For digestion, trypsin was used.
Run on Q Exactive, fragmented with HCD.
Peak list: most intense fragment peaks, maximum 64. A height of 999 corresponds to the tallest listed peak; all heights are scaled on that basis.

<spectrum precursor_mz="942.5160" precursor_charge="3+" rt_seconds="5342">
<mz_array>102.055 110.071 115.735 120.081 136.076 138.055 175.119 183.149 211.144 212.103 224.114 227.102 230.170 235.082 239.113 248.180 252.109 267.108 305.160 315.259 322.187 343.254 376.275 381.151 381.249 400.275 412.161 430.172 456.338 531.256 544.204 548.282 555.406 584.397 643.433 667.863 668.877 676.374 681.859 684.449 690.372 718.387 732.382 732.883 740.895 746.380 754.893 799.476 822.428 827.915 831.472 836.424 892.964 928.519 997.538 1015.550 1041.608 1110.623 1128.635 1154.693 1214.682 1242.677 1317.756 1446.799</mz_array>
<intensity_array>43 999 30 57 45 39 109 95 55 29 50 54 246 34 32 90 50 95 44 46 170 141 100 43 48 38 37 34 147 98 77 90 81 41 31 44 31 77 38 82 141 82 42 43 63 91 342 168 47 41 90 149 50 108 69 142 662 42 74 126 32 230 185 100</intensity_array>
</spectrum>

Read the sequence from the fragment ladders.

Precursor neutral mass is 2824.526 Da (m/z 942.5160, charge state 3+).

From a start of water plus a proton (19.018), the y ions read from the C-terminal end:
y1 175.119: +156.101 = R
y2 322.187: +147.068 = F
y4 548.282: +226.095 = perhaps E + P (order unknown)
y6 718.387: +170.105 = perhaps A + V, or G + L/I (order unknown)
y7 831.472: +113.085 = L/I
y9 1041.608: +210.136 = perhaps L/I + P (order unknown)
y10 1154.693: +113.085 = L/I
y11 1317.756: +163.063 = Y
y12 1446.799: +129.043 = E
How far from the last y ion to MH+? 1378.73 = a gap, left open

b series, N-terminal residue first, counted from a proton (1.007):
b1 343.254: +342.247 = L/I with the terminal +229.16
b2 456.338: +113.084 = L/I
b3 555.406: +99.068 = V
b4 684.449: +129.043 = E
b5 799.476: +115.027 = D
b6 928.519: +129.043 = E
b7 1015.550: +87.031 = S
b8 1128.635: +113.085 = L/I
b9 1242.677: +114.042 = N

Joining the ladders at b 1242.677 and y 1446.799: 137.06 = H

These steps get as far as (+229.16)-LLVEDESLNHEYL[210.136]L[170.105][226.095]FR, leaving the gaps open. L = Leu or Ile.

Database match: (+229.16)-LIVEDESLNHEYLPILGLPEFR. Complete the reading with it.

PI accounts for the 210.136 gap (calc. 210.137).
GL accounts for the 170.105 gap (calc. 170.106).
PE accounts for the 226.095 gap (calc. 226.095).
Calculated mass 2824.521 Da; observed 2824.526 Da.

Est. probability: 0.99
Interpreted peaks: 102.055 Imm-E, 110.071 Imm-H, 120.081 Imm-F, 136.076 Imm-Y, 175.119 y1, 183.149 internal LP-CO, 211.144 internal LP, 224.114 internal NH-CO, 227.102 internal PE, 230.170 cleaved tag, 239.113 internal HE-CO, 252.109 internal NH, 267.108 internal HE, 305.160 y2-NH3, 315.259 a1, 322.187 y2, 343.254 b1, 381.151 internal NHE, 381.249 internal PILG, 412.161 internal HEY-H2O, 430.172 internal HEY, 456.338 b2, 531.256 y4-NH3, 548.282 y4, 555.406 b3, 681.859 b10-NH3++, 684.449 b4, 690.372 b10++, 718.387 y6, 746.380 b11-NH3++, 754.893 b11++, 799.476 b5, 827.915 b12-NH3++, 831.472 y7, 836.424 b12++, 892.964 b13++, 928.519 b6, 997.538 b7-H2O, 1015.550 b7, 1041.608 y9, 1110.623 b8-H2O, 1128.635 b8, 1154.693 y10, 1214.682 a9, 1242.677 b9, 1317.756 y11, 1446.799 y12